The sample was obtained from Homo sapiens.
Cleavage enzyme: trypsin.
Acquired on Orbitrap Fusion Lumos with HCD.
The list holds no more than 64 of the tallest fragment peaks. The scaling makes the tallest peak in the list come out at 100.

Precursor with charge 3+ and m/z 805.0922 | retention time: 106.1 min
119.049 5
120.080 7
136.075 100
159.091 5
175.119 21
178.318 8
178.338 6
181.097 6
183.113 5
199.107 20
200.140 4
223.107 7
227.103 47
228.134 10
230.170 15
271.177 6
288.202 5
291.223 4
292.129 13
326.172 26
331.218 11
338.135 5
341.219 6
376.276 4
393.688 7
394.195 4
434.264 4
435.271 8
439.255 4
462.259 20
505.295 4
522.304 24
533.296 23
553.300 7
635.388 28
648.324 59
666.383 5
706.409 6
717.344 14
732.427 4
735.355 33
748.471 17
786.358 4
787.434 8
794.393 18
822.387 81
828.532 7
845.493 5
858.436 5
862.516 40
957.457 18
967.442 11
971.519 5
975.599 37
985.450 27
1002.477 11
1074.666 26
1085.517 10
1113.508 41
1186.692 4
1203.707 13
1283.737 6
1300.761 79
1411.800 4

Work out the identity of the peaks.
imm F at 120.08; imm Y at 136.08; y1 at 175.12; internal-PE-CO at 199.11; internal-LN-CO at 200.14; internal-PE at 227.10; internal-LN at 228.13; whole tag at 230.17; y2-NH3 at 271.18; y2 at 288.20; internal-YQ at 292.13; internal-PEV at 326.17; b1 at 331.22; internal-SSY at 338.14; internal-LNI at 341.22; a2 at 434.26; y3 at 435.27; internal-PEVL at 439.26; b2 at 462.26; y4 at 522.30; b3 at 533.30; internal-PEVLN at 553.30; y5 at 635.39; b4 at 648.32; internal-PEVLNI at 666.38; b5-H2O at 717.34; b5 at 735.36; y6 at 748.47; y13-H2O^2 at 787.43; a6 at 794.39; b6 at 822.39; y7-NH3 at 845.49; y7 at 862.52; a7 at 957.46; b7-H2O at 967.44; y8 at 975.60; b7 at 985.45; y9 at 1074.67; a8 at 1085.52; b8 at 1113.51; y10-NH3 at 1186.69; y10 at 1203.71; y11-NH3 at 1283.74; y11 at 1300.76; y12-NH3 at 1411.80

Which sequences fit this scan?
(+229.16)-TMADSSYQPEVLNILSFLR (confidence 0.99)

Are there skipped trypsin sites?
No missed cleavages.

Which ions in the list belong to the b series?
b1, b2, b3, b4, b5, b6, b7 and b8.